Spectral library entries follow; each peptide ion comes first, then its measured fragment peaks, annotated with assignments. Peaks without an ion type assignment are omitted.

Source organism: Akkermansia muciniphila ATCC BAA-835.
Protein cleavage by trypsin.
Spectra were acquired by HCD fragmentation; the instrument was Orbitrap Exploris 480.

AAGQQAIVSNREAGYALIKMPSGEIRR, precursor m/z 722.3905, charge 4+
| 101.071 | 12 | <imm. Q>;
| 115.087 | 30 | <a2>;
| 129.066 | 5 | <int. AG>;
| 136.076 | 14 | <imm. Y>;
| 143.081 | 31 | <b2>;
| 175.119 | 14 | <y1>;
| 186.087 | 15 | <int. GQ>;
| 200.103 | 9 | <b3>;
| 257.124 | 8 | <int. QQ>;
| 311.135 | 5 | <b4-NH3>;
| 314.145 | 6 | <int. GQQ>;
| 328.161 | 13 | <b4>;
| 385.183 | 6 | <int. AGQQ>;
| 407.731 | 6 | <y7++>;
| 439.194 | 5 | <b5-NH3>;
| 456.221 | 8 | <b5>;
| 473.253 | 5 | <y8++>;
| 510.229 | 5 | <b6-NH3>;
| 527.255 | 6 | <b6>;
| 537.298 | 8 | <y9++>;
| 593.840 | 7 | <y10++>;
| 650.384 | 6 | <y11++>;
| 685.899 | 6 | <y12++>;
| 716.719 | 38 | <y19+++>;
| 718.144 | 6 | <precursor-NH3++++>;
| 749.739 | 57 | <y20+++>;
| 787.437 | 60 | <y21+++>;
| 795.936 | 6 | <y14++>;
| 796.453 | 6 | <y7-H2O>;
| 797.438 | 5 | <y7-NH3>;
| 811.118 | 93 | <y22+++>;
| 814.452 | 20 | <y7>;
| 853.804 | 100 | <y23+++>;
| 896.487 | 11 | <y24+++>;
| 915.494 | 57 | <y25+++>;
| 939.188 | 6 | <y26+++>;
| 945.494 | 7 | <y8>
Estimated confidence: secure, 99%

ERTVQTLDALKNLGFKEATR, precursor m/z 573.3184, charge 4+
| 101.071 | 10 | <imm. Q>;
| 120.081 | 20 | <imm. F>;
| 157.133 | 19 | <int. AL-CO>;
| 175.119 | 13 | <y1>;
| 185.128 | 7 | <int. AL>;
| 201.123 | 8 | <int. TV>;
| 215.139 | 8 | <int. TL>;
| 229.118 | 7 | <int. LD>;
| 307.666 | 9 | <b5++>;
| 347.204 | 13 | <y3>;
| 349.185 | 8 | <b6-H2O++>;
| 358.190 | 11 | <b6++>;
| 449.929 | 18 | <y12+++>;
| 476.247 | 33 | <y4>;
| 486.268 | 25 | <b4>;
| 488.272 | 11 | <y13+++>;
| 518.283 | 12 | <y9++>;
| 525.962 | 7 | <y14+++>;
| 568.817 | 20 | <precursor-H2O++++>;
| 569.065 | 27 | <precursor-NH3++++>;
| 569.313 | 26 | <precursor-NH3++++ M+1>;
| 582.330 | 40 | <y10++>;
| 604.340 | 17 | <y5>;
| 614.326 | 35 | <b5>;
| 638.872 | 22 | <y11++>;
| 674.392 | 31 | <y12++>;
| 697.366 | 20 | <b6-H2O>;
| 698.353 | 9 | <b6-NH3>;
| 715.374 | 49 | <b6>;
| 723.394 | 11 | <y13-NH3++>;
| 731.908 | 100 | <y13++>;
| 788.446 | 21 | <y14++>;
| 808.432 | 22 | <y7>;
| 838.973 | 15 | <y15++>;
| 921.515 | 9 | <y8>;
| 943.490 | 16 | <b8>;
| 1014.524 | 8 | <b9>;
| 1035.556 | 24 | <y9>
Estimated confidence: secure, 99%

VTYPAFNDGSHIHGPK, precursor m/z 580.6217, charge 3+
| 110.071 | 15 | <imm. H>;
| 120.081 | 11 | <imm. F>;
| 129.102 | 31 | <y1-H2O>;
| 136.075 | 100 | <imm. Y>;
| 147.113 | 9 | <y1>;
| 173.128 | 25 | <a2>;
| 183.113 | 13 | <b2-H2O>;
| 201.123 | 22 | <b2>;
| 244.165 | 8 | <y2>;
| 301.187 | 22 | <y3>;
| 316.166 | 7 | <int. PAF>;
| 346.177 | 10 | <b3-H2O>;
| 416.725 | 8 | <y8++>;
| 438.247 | 18 | <y4>;
| 459.562 | 33 | <y13+++>;
| 531.260 | 8 | <y10++>;
| 545.233 | 10 | <int. PAFND>;
| 551.333 | 6 | <y5>;
| 604.793 | 28 | <y11++>;
| 640.312 | 31 | <y12++>;
| 679.832 | 9 | <y13-H2O++>;
| 680.328 | 16 | <y13-NH3++>;
| 688.392 | 7 | <y6>;
| 688.838 | 98 | <y13++>;
| 770.368 | 27 | <y14++>;
| 832.442 | 19 | <y8>;
| 947.470 | 13 | <y9>;
| 1061.512 | 18 | <y10>;
| 1208.580 | 14 | <y11>;
| 1279.613 | 8 | <y12>
Estimated confidence: secure, 99%

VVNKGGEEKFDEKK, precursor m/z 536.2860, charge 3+
| 120.080 | 4 | <imm. F>;
| 129.102 | 59 | <y1-H2O>;
| 130.086 | 11 | <y1-NH3>;
| 147.113 | 24 | <y1>;
| 171.149 | 73 | <a2>;
| 199.144 | 24 | <b2>;
| 240.134 | 10 | <int. EK-H2O>;
| 243.146 | 12 | <int. NK>;
| 258.146 | 4 | <int. EK>;
| 275.207 | 20 | <y2>;
| 313.186 | 5 | <b3>;
| 386.240 | 8 | <y3-H2O>;
| 397.724 | 6 | <y6++>;
| 404.248 | 13 | <y3>;
| 453.240 | 5 | <y7-H2O++>;
| 453.737 | 6 | <y7-NH3++>;
| 462.243 | 6 | <y7++>;
| 470.238 | 14 | <y12+++>;
| 503.262 | 19 | <y13+++>;
| 519.276 | 12 | <y4>;
| 530.285 | 10 | <precursor-H2O+++>;
| 530.612 | 9 | <precursor-NH3+++>;
| 574.784 | 8 | <y10-H2O++>;
| 583.788 | 33 | <y10++>;
| 602.304 | 8 | <b11++>;
| 647.836 | 26 | <y11++>;
| 666.346 | 29 | <y5>;
| 684.367 | 6 | <b7>;
| 695.852 | 7 | <y12-H2O++>;
| 696.347 | 27 | <y12-NH3++>;
| 704.857 | 100 | <y12++>;
| 730.868 | 6 | <b13++>;
| 745.885 | 5 | <y13-NH3++>;
| 754.391 | 43 | <y13++>;
| 794.448 | 4 | <y6>;
| 923.479 | 4 | <y7>;
| 1148.561 | 4 | <y10-H2O>;
| 1166.570 | 25 | <y10>
Estimated confidence: secure, 99%

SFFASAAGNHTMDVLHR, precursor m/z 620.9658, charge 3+
| 110.071 | 7 | <imm. H>;
| 120.081 | 54 | <imm. F>;
| 159.076 | 2 | <int. AS>;
| 175.119 | 16 | <y1>;
| 191.118 | 9 | <int. FA-CO>;
| 207.113 | 100 | <a2>;
| 212.103 | 3 | <int. ASA-H2O>;
| 219.113 | 8 | <int. FA>;
| 230.113 | 3 | <int. ASA>;
| 235.108 | 36 | <b2>;
| 267.149 | 3 | <int. FF-CO>;
| 288.136 | 3 | <int. FAS-H2O>;
| 295.146 | 2 | <int. FF>;
| 306.145 | 4 | <int. FAS>;
| 312.177 | 7 | <y2>;
| 382.176 | 13 | <b3>;
| 425.264 | 6 | <y3>;
| 453.209 | 2 | <b4>;
| 495.748 | 4 | <y8-H2O++>;
| 504.756 | 6 | <y8++>;
| 524.331 | 15 | <y4>;
| 561.779 | 3 | <y9++>;
| 581.284 | 3 | <y10-H2O++>;
| 581.779 | 3 | <y10-NH3++>;
| 590.288 | 12 | <y10++>;
| 616.802 | 4 | <y11-H2O++>;
| 617.298 | 5 | <y11-NH3++>;
| 625.806 | 19 | <y11++>;
| 652.324 | 3 | <y12-H2O++>;
| 652.812 | 4 | <y12-NH3++>;
| 661.324 | 17 | <y12++>;
| 695.836 | 10 | <y13-H2O++>;
| 696.330 | 13 | <y13-NH3++>;
| 704.840 | 44 | <y13++>;
| 731.354 | 9 | <y14-H2O++>;
| 731.849 | 12 | <y14-NH3++>;
| 740.359 | 42 | <y14++>;
| 770.397 | 12 | <y6>;
| 804.888 | 8 | <y15-H2O++>;
| 805.384 | 11 | <y15-NH3++>;
| 813.894 | 43 | <y15++>;
| 871.445 | 21 | <y7>;
| 1008.501 | 11 | <y8>;
| 1122.554 | 3 | <y9>;
| 1179.568 | 9 | <y10>;
| 1250.606 | 5 | <y11>
Estimated confidence: secure, 99%